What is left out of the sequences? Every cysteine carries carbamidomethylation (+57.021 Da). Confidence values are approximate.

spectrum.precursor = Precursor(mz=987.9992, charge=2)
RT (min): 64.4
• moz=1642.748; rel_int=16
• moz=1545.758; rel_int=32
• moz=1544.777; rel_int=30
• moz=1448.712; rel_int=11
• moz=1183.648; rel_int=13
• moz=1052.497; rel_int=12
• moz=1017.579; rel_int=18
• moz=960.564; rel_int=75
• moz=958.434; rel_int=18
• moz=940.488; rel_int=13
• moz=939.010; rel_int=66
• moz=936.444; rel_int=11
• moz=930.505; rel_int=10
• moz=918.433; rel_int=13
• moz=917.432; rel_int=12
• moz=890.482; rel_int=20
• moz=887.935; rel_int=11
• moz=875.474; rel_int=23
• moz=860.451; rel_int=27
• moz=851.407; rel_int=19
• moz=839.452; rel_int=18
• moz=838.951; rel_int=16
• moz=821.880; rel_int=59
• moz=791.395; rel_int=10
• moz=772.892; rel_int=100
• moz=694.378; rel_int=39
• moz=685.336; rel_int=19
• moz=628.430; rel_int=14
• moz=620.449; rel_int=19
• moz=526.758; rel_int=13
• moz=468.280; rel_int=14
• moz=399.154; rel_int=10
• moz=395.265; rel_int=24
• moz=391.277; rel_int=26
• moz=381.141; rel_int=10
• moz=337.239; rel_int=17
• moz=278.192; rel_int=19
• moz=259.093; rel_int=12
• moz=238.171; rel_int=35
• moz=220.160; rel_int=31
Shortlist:
* LSK[Label:2H(4)]PPFQTNPS[Phospho]PEMVSK[Label:2H(4)], 90%
Mods: a SILAC label on K3, phosphorylation on S11 and a SILAC label on K17
Bonds covered: 7 of 16
From protein: AT-rich interactive domain-containing protein 4B (ARID4B, Q4LE39)
Species: Homo sapiens
Measured neutral mass: 1973.984 Da
Residues the ladder does not order: L1-S2, P4-N9, P10-S11, P12-E13, S16-K17
What each peak is:
mz,ion
238.171,y2 +SK[Label:2H(4)]
337.239,y3 +V
468.280,y4 +M
694.378,y6 +PE
958.434,y8 +PS[Phospho]
1642.748,y14
821.880,y14^2
887.935,y15^2 +K[Label:2H(4)]
1017.579,b9
220.160,y2-H2O
860.451,y8-H3PO4
1544.777,y14-H3PO4
772.892,y14-H3PO4^2
838.951,y15-H3PO4^2
1183.648,b11-H3PO4
939.010,p-H3PO4^2
685.336,int PPFQTN
839.452,y15-H3PO4^2 13C

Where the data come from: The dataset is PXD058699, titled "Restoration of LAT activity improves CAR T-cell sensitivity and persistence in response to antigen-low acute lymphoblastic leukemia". The sample was prepared from Homo sapiens. Conditions of this sample: strain: Jurkat (CD22BBz CAR clone) co-incubated with NALM6; material: cells; time: 15 min co-incubation; extract: phosphopeptides (TiO2 and Fe-NTA enrichment); fraction: high pH fraction 11. The peptides come from proteins digested with trypsin. Spectra from Q Exactive HF-X, fragmentation method HCD.